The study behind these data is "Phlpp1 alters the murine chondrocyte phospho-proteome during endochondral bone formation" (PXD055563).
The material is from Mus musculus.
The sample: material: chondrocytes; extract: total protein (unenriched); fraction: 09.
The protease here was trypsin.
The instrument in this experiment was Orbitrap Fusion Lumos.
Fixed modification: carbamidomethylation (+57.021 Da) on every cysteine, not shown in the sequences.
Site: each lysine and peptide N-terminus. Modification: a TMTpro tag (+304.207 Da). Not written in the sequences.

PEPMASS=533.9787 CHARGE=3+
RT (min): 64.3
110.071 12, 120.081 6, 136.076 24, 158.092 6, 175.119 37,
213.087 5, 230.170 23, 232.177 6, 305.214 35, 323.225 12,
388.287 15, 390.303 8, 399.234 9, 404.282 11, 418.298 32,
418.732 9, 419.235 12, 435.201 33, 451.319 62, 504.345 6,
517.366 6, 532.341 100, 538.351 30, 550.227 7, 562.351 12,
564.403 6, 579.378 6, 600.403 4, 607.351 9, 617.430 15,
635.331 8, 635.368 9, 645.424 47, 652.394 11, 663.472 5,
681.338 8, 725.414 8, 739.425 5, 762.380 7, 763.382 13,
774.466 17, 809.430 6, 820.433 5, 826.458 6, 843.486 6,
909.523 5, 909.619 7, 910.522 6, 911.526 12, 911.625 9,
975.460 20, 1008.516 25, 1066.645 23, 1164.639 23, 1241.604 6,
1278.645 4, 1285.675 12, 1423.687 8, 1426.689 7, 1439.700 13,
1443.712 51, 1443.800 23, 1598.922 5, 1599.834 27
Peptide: LNLESSNSK, near certain, 99%
Chemical formula: C56[13C]14H120N14[15N]4O23
Calculated mass: 1598.9125 Da
Explained intensity: 39%
Bond coverage: 8 of 8
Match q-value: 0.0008
Organism: Mus musculus
Precursor neutral mass: 1598.914 Da
Order not shown by the fragments: none
Marked peaks:
305.214	tag ion
390.303	a1
418.298	b1
451.319	y1
504.345	a2
532.341	b2
538.351	y2
617.430	a3
635.368	y3-NH3
645.424	b3
652.394	y3
739.425	y4
774.466	b4
809.430	y5-NH3
826.458	y5
843.486	b5-H2O